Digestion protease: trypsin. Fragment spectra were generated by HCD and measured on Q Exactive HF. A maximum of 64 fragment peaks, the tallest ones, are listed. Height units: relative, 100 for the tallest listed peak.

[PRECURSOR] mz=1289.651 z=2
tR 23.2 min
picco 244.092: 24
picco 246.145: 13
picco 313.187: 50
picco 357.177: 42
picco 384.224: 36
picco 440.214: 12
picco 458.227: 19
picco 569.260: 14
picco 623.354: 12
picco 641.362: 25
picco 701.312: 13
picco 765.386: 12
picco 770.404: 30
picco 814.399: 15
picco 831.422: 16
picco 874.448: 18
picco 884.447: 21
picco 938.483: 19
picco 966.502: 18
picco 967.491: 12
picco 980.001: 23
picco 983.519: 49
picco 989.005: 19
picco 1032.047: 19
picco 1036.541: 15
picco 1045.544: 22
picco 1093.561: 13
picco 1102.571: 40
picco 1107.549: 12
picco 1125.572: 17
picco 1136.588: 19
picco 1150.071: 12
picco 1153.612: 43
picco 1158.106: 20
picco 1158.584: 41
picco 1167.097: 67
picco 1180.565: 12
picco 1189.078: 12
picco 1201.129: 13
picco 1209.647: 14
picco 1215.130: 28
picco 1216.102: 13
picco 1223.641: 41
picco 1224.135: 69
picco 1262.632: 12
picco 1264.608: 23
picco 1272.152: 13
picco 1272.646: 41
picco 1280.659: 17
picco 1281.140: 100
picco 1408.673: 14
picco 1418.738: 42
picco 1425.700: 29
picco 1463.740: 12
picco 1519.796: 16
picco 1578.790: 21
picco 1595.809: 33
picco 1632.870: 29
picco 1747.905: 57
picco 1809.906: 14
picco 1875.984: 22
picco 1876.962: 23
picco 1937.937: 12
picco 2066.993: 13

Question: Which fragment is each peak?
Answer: 244.092: internal EN, 246.145: y2, 313.187: b3, 357.177: y3-H2O, 384.224: b4, 458.227: internal AKEE, 623.354: b6-H2O, 641.362: b6, 770.404: b7, 814.399: y7-NH3, 831.422: y7, 874.448: b16(2+), 884.447: b8, 938.483: b17(2+), 966.502: b9-NH3, 980.001: b18-H2O(2+), 983.519: b9, 989.005: b18(2+), 1036.541: b19-H2O(2+), 1045.544: b19(2+), 1093.561: b20-H2O(2+), 1102.571: b20(2+), 1136.588: b11-NH3, 1153.612: b11, 1158.584: b21-NH3(2+), 1167.097: b21(2+), 1189.078: y21-NH3(2+), 1215.130: b22-NH3(2+), 1223.641: b22(2+), 1224.135: b22(2+) isotope, 1280.659: prec-H2O(2+), 1281.140: prec-NH3(2+), 1408.673: y12-NH3, 1418.738: b13, 1425.700: y12, 1519.796: b14, 1578.790: y14-NH3, 1595.809: y14, 1632.870: b15, 1747.905: b16, 1937.937: y17, 2066.993: y18

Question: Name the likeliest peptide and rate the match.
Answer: LAQAKEENVGLHQTLDQTLNELN [0.90]

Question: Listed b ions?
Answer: b3, b4, b6, b7, b8, b9, b11, b13, b14, b15, b16, b17, b18, b19, b20, b21 and b22.

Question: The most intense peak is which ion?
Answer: At m/z 1281.140: prec-NH3(2+), corresponding to the whole peptide after loss of ammonia.

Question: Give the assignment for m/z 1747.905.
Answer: Assignment for m/z 1747.905: b16, i.e. the first 16 residues (LAQAKEENVGLHQTLD), charge 1+.